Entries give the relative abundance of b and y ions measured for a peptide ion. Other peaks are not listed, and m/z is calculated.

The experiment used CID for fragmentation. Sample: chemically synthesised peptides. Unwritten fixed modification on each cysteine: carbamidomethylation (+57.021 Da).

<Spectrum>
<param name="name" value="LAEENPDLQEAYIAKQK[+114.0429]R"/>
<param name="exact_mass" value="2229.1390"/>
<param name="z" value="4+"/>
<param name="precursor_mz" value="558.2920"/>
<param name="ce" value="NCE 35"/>
<mzs>185.128 314.171 337.209 340.870 372.727 407.563 417.257 429.269 443.214 450.249 487.944 510.801 526.286 545.315 546.320 596.651 610.841 639.666 654.309 673.410 674.870 682.680 686.016 706.359 731.412 744.448 769.336 788.926 837.452 882.420 894.474 1010.479</mzs>
<intensities>60 60 20 10 90 30 10 80 130 220 340 280 20 100 430 100 1000 30 30 60 690 230 20 90 420 50 360 70 60 70 10 10</intensities>
<annotation>"b2" "b3" "y4++" "y7+++" "y5++" "y9+++" "y2" "y6++" "b4" "y10+++" "y11+++" "y7++" "y12+++" "y3" "y8++" "y14+++" "y9++" "y15+++" "b6" "y4" "y10++" "y16+++" "b17+++" "y17+++" "y11++" "y5" "b7" "y12++" "y13++" "b8" "y14++" "b9"</annotation>
</Spectrum>

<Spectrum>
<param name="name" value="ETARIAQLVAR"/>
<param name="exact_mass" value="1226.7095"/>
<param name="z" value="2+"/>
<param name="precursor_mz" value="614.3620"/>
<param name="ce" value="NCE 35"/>
<mzs>175.119 246.156 286.164 329.206 345.224 385.711 442.253 458.309 463.798 491.788 499.317 549.841 571.320 586.367 642.357 657.404 770.488 883.500 982.568 1053.605</mzs>
<intensities>45 60 15 30 45 60 45 149 30 45 60 1000 90 179 45 313 299 104 104 164</intensities>
<annotation>"y1" "y2" "b5++" "y6++" "y3" "b7++" "b8++" "y4" "y8++" "b9++" "y9++" "y10++" "b5" "y5" "b6" "y6" "y7" "b8" "b9" "b10"</annotation>
</Spectrum>

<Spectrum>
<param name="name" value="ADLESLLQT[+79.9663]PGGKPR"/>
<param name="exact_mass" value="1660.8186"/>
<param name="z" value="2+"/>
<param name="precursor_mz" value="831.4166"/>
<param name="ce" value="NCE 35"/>
<mzs>272.172 300.155 400.267 429.198 457.288 514.310 516.230 517.263 573.805 611.362 617.321 629.314 681.842 695.834 738.385 742.398 744.361 792.376 795.898 870.457 920.435 1033.519 1051.471 1146.603 1148.523 1205.545 1233.635 1262.566 1390.661</mzs>
<intensities>110 10 30 40 60 50 20 20 20 1000 100 120 40 80 320 400 30 90 100 50 60 140 40 30 20 20 40 10 80</intensities>
<annotation>"y2" "b3" "y3" "b4" "y4" "y5" "b5" "y9++" "y10++" "y6" "y11++" "b6" "y12++" "b13++" "y13++" "b7" "b14++" "y7" "y14++" "b8" "y8" "y9" "b9" "y10" "b10" "b11" "y11" "b12" "b13"</annotation>
</Spectrum>

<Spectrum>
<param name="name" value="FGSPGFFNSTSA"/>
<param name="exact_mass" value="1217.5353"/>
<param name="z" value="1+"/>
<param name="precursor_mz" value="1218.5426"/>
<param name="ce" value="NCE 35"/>
<mzs>593.272 626.278 740.340 773.346 830.368 854.383 927.421 941.415 1014.453 1042.463 1129.495</mzs>
<intensities>30 40 80 20 10 60 1000 60 220 90 90</intensities>
<annotation>"b6" "y6" "b7" "y7" "y8" "b8" "y9" "b9" "y10" "b10" "b11"</annotation>
</Spectrum>

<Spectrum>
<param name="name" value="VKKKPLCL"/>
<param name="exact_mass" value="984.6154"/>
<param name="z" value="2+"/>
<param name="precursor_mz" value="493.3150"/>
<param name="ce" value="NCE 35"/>
<mzs>228.171 242.684 292.133 347.752 356.266 379.733 405.217 427.768 443.781 484.361 502.269 630.364 694.497 758.459 886.554</mzs>
<intensities>210 40 140 10 70 20 20 520 440 530 190 280 120 1000 20</intensities>
<annotation>"b2" "b4++" "y2" "b6++" "b3" "y6++" "y3" "b7++" "y7++" "b4" "y4" "y5" "b6" "y6" "y7"</annotation>
</Spectrum>